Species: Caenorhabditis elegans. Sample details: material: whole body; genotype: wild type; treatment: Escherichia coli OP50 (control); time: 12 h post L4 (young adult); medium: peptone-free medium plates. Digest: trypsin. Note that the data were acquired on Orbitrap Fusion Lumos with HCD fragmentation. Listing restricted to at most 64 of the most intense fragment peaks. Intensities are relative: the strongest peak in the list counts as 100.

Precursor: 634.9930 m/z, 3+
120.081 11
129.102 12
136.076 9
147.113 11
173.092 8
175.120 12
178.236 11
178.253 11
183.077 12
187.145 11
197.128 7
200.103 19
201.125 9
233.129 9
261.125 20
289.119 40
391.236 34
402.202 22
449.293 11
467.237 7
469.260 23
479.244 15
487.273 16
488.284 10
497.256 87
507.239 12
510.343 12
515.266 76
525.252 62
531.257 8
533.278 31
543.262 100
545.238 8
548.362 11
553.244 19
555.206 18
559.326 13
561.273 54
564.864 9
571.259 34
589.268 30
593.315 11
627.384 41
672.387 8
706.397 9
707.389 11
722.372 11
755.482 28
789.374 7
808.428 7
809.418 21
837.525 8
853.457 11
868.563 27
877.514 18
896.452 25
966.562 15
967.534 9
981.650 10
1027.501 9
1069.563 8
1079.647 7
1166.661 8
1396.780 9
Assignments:
b2: 200.103
y8: 966.562
y1-H2O: 129.102
y4: 510.343
b2-NH3: 183.077
imm. F: 120.081
y3^2+: 187.145
y1: 147.113
y12: 1396.780
y7: 837.525
y9: 1079.647
Candidate sequences:
1. AQFC[+57.0215]TESLEEVVHLLK (high, 90%)
PTMs: carbamidomethylation on C4
Explained intensity: 10%
Backbone bonds with an ion: 8 of 15
Source protein: Carbohydrate kinase PfkB domain-containing protein (CELE_T24C12.3, Q22721)
Location: 210-225
Taxon: Caenorhabditis elegans
Precursor neutral mass: 1901.957 Da
Order not shown by the fragments: A1-Q2, F3-C4, T5-S7, E10-V12